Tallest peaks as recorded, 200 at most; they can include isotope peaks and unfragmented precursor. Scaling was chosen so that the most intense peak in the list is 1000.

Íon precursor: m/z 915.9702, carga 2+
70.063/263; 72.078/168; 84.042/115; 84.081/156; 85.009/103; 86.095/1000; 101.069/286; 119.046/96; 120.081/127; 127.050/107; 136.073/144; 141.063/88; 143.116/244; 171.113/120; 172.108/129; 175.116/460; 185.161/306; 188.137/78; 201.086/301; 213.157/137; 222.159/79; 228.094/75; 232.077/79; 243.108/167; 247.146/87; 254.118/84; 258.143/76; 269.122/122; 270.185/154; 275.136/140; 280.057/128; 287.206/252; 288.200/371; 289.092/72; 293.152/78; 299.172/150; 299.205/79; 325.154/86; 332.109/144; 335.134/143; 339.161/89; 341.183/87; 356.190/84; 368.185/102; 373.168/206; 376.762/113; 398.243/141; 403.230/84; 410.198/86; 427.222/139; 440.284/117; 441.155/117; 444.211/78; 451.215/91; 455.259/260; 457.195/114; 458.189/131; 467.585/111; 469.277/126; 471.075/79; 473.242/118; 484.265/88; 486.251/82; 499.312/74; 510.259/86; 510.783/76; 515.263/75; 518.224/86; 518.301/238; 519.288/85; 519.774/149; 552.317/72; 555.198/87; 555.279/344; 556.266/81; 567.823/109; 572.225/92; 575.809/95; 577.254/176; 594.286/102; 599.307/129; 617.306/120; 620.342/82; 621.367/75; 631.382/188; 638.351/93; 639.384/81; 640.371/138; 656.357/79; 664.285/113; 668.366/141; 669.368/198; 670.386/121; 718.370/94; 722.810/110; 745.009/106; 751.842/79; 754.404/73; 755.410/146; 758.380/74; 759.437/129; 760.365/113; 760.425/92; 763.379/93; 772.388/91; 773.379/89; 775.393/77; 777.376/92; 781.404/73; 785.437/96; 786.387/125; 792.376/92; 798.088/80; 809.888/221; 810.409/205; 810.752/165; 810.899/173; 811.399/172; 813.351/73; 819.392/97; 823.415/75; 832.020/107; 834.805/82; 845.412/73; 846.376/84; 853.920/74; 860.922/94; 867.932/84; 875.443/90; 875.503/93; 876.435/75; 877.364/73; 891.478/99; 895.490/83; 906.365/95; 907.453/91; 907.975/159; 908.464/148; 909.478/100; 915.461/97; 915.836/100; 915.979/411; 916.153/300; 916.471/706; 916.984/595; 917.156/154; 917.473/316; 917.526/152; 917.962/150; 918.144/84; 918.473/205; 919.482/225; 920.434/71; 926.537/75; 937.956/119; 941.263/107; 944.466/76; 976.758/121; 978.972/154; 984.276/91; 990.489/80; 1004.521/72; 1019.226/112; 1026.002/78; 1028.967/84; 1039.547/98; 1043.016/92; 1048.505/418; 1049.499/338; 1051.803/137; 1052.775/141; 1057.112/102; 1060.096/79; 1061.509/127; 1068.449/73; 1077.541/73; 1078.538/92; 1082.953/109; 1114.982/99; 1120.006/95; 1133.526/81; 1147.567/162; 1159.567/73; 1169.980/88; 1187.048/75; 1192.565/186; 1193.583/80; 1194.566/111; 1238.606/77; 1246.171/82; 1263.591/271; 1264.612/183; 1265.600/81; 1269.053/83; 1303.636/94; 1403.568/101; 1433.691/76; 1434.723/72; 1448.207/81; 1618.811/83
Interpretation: VLGQGLADSAC[Carbamidomethyl]QLETLR
Conf.: almost certain
Theoretical neutral mass: 1829.9305 Da; Precursor error: -2.6 ppm; Share of listed intensity explained: 23%; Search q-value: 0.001; Precursor neutral mass: 1829.926 Da; Residues the ladder does not order: V1-L2, E14-T15
Fragment annotation:
175.116,y1
288.200,y2
518.301,y4
631.382,y5
759.437,y6
919.482,y7
990.489,y8
1077.541,y9
1192.565,y10
1263.591,y11
1433.691,y13
1618.811,y15
809.888,y15++
213.157,b2
270.185,b3
398.243,b4
455.259,b5
639.384,b7
754.404,b8
772.388,y14-H2O++
621.367,b7-H2O
185.161,a2
907.453,precursor-NH3++
915.979,precursor++
243.108,internal GQG
299.172,internal LGQ
356.190,internal LGQG
72.078,imm(V)
86.095,imm(L/I)
1078.538,y9 iso1

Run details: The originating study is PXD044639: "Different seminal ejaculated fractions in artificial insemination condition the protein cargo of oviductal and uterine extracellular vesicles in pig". The sample material stems from Sus scrofa domesticus. The sample: strain: Large White x Landrace crossbred sows; time: day 6 after onset of estrus or insemination; method: Agilent 6550 Q-TOF, reversed-phase C18, positive ESI, auto MS/MS. The proteins underwent trypsin digestion. The spectra were recorded with CID fragmentation.